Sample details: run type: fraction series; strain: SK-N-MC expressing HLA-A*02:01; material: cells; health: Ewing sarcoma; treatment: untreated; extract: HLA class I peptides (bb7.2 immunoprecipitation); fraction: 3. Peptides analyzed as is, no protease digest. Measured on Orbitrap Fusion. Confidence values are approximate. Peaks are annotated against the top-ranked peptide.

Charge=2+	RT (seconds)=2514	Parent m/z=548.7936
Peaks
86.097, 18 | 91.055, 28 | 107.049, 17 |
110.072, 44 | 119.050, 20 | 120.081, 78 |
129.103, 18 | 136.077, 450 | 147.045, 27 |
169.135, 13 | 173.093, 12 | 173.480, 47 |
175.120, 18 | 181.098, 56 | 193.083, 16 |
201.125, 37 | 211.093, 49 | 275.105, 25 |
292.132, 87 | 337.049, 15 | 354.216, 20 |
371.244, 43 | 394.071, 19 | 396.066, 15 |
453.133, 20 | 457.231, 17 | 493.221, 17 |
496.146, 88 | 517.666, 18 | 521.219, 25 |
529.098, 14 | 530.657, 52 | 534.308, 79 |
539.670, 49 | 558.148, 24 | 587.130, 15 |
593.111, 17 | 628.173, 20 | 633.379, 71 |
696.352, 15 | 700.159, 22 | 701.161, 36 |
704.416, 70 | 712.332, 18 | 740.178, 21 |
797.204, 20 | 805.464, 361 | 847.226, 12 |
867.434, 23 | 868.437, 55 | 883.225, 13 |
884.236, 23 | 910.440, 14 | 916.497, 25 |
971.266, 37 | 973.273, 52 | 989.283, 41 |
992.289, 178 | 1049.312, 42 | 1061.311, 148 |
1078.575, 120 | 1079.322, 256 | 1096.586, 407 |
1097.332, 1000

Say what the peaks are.
y1 = 175.120 | y3 = 371.244 | y4 = 534.308 | y5 = 633.379 | y6 = 704.416 | y7 = 805.464 | b2 = 292.132 | y3-17 = 354.216 | y8-17 = 916.497 | b2-17 = 275.105 | parent = 1096.586 | Imm-Y = 136.077

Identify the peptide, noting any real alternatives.
YQTAVYPVR
Confidence in the match: 99%